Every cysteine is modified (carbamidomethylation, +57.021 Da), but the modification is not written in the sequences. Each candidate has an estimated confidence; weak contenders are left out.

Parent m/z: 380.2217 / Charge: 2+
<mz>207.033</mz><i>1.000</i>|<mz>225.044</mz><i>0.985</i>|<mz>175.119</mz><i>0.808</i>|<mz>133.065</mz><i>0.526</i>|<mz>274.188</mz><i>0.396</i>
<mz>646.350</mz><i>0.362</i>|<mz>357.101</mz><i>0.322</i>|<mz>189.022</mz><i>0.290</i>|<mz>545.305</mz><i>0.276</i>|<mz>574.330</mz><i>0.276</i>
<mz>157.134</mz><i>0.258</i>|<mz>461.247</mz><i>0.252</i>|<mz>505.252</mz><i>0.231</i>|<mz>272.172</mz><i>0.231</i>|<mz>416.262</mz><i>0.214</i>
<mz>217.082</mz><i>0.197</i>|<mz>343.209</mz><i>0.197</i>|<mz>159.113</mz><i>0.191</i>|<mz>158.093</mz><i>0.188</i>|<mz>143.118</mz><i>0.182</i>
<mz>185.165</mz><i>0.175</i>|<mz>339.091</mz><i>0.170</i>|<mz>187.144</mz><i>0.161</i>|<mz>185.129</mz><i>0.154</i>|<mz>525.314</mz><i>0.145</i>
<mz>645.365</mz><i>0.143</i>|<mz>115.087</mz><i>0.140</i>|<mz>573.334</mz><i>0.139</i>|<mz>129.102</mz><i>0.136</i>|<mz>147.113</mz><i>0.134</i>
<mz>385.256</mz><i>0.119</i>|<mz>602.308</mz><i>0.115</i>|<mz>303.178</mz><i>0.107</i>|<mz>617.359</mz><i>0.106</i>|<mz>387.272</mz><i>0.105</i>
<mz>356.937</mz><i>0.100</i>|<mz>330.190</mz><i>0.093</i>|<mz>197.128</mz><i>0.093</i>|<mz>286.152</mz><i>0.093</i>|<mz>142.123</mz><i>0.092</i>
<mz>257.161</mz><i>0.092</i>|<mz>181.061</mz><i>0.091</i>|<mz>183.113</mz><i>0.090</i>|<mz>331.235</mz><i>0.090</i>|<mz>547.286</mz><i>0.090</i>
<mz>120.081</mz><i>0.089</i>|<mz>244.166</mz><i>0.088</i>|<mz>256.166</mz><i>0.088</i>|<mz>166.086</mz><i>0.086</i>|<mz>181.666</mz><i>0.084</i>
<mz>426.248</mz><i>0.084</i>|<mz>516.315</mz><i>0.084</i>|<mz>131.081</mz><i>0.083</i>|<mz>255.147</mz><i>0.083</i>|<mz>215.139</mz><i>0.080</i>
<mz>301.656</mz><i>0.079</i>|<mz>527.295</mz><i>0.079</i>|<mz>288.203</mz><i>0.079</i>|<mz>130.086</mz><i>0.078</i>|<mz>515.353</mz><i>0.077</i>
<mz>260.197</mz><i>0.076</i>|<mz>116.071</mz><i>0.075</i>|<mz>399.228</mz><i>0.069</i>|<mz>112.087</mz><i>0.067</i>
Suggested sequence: LTELAGR
P(correct): 99%
Formula: C32H58N10O11
Calculated monoisotopic mass: 758.4287 Da
Matched intensity: 21%
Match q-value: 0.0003
Observed mass: 758.429 Da
Annotated peaks: y1 = 175.12, y3 = 303.18, y4 = 416.26, y5 = 545.31, y6 = 646.35, b2 = 215.14, y1-NH3 = 158.09, y3-NH3 = 286.15, y5-H2O = 527.30, b2-H2O = 197.13, a2 = 187.14, imm. R-NH3 = 112.09

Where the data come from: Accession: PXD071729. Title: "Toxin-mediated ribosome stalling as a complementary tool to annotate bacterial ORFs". Species of origin: Mycobacterium tuberculosis H37Rv. The peptides come from proteins digested with trypsin. The instrument used was Orbitrap Eclipse.